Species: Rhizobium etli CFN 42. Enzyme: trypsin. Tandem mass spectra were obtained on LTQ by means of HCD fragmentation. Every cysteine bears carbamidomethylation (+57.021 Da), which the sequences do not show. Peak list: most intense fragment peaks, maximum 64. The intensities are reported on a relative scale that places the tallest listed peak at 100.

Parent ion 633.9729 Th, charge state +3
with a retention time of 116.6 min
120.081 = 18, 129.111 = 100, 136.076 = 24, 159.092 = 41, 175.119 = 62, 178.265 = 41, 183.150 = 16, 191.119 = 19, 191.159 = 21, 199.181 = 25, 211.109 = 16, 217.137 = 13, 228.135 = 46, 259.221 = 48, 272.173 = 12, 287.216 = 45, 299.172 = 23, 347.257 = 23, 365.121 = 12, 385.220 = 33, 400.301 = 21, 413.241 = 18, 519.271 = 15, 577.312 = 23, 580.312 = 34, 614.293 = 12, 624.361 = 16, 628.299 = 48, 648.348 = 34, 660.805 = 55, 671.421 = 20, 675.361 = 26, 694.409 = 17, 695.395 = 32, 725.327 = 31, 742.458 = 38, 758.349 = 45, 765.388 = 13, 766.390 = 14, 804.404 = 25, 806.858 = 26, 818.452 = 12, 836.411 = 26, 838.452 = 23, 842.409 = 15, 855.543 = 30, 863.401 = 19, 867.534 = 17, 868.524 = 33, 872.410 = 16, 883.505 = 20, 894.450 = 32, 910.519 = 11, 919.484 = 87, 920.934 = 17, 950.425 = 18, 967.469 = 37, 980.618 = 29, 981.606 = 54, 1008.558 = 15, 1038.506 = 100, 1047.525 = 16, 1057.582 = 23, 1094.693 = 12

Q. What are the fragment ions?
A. 175.119 = y1+ +R, 580.312 = y4+ +EYL, 842.409 = y6+ +FD, 758.349 = y11++, 872.410 = y13++ +LD, 385.220 = b3+ +RLD, 660.805 = b10++, 725.327 = b11++ +E, 806.858 = b12++ +Y, 863.401 = b13++ +L, 628.299 = precursor-NH3+++, 120.081 = imm. F, 136.076 = imm. Y

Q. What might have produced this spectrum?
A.
#1 RLDQMREEFDEYLR, firm, 99%

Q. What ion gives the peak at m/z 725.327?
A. The m/z 725.327 peak is b11++, meaning the first 11 residues (RLDQMREEFDE), charge 2+.

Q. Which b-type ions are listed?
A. b3, b10, b11, b12 and b13.